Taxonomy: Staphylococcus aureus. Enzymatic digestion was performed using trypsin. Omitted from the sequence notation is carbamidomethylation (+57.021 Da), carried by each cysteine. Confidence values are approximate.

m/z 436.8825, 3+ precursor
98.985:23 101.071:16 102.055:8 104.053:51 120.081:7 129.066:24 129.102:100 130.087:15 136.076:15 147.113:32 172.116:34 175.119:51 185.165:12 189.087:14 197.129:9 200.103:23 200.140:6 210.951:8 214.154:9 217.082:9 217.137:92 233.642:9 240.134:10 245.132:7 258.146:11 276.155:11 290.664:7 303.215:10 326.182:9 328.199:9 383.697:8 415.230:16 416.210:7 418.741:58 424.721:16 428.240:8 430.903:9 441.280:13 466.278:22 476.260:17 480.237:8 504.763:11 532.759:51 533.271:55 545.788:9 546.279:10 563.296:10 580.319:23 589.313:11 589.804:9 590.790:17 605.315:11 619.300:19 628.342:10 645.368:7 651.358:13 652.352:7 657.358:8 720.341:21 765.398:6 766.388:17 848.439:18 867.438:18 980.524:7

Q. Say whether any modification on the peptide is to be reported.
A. No, there is none to report.

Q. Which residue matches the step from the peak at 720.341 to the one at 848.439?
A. Here the gap is 128.098, a match for lysine (K) with its residue mass of 128.095.

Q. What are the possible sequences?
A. MISEKDESIEK
Match confidence: 0.99

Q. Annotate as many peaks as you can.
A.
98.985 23 unassigned
101.071 16 unassigned
102.055 8 imm(E)
104.053 51 imm(M)
120.081 7 unassigned
129.066 24 unassigned
129.102 100 y1-H2O
130.087 15 y1-NH3
136.076 15 unassigned
147.113 32 y1
172.116 34 unassigned
175.119 51 unassigned
185.165 12 unassigned
189.087 14 unassigned
197.129 9 unassigned
200.103 23 unassigned
200.140 6 unassigned
210.951 8 unassigned
214.154 9 unassigned
217.082 9 unassigned
217.137 92 a2
233.642 9 unassigned
240.134 10 unassigned
245.132 7 b2
258.146 11 y2-H2O
276.155 11 y2
290.664 7 unassigned
303.215 10 unassigned
326.182 9 unassigned
328.199 9 unassigned
383.697 8 unassigned
415.230 16 unassigned
416.210 7 y7-NH3++
418.741 58 unassigned
424.721 16 y7++
428.240 8 unassigned
430.903 9 unassigned
441.280 13 unassigned
466.278 22 unassigned
476.260 17 unassigned
480.237 8 y8-H2O++
504.763 11 unassigned
532.759 51 y9++
533.271 55 unassigned
545.788 9 unassigned
546.279 10 unassigned
563.296 10 unassigned
580.319 23 unassigned
589.313 11 unassigned
589.804 9 unassigned
590.790 17 unassigned
605.315 11 y5
619.300 19 unassigned
628.342 10 unassigned
645.368 7 unassigned
651.358 13 unassigned
652.352 7 unassigned
657.358 8 unassigned
720.341 21 y6
765.398 6 unassigned
766.388 17 unassigned
848.439 18 y7
867.438 18 unassigned
980.524 7 unassigned